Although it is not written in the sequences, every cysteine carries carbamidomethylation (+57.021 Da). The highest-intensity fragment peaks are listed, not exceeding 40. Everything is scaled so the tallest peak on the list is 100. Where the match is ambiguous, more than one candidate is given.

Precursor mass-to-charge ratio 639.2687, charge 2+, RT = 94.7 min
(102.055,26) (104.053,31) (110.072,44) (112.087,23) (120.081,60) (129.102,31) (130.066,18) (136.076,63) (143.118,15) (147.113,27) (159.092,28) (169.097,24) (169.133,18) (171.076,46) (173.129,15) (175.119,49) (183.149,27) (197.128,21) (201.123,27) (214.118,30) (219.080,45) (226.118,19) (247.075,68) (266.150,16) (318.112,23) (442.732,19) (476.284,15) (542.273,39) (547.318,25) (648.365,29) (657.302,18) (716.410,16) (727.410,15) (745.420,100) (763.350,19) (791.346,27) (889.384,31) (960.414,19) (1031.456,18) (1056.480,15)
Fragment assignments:
  175.12 y1 +R
  542.27 y4 +GFY
  657.30 y5 +D
  889.38 y7 +TM
  960.41 y8 +A
  1031.46 y9 +A
  247.08 b2 +DM
  318.11 b3 +A
  219.08 a2
  104.05 imm. M
  112.09 imm. R-NH3
  120.08 imm. F
  136.08 imm. Y
First choice: DMAATMDGFYR - 99%
Modified residues: none
Mass error: +0.9 ppm
Matched intensity: 40%
Backbone bonds with an ion: 6 of 10
Organism: Dicentrarchus labrax
Observed mass: 1276.523 Da
Stretches of unproven order: D1-M2, T5-M6, G8-Y10

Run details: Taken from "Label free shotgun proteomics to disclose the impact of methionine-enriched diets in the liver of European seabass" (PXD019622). organism=Dicentrarchus labrax. Experimental condition: material: liver; time: 85 days of feeding. Enzyme: trypsin. Measurements were performed with Q Exactive as the instrument.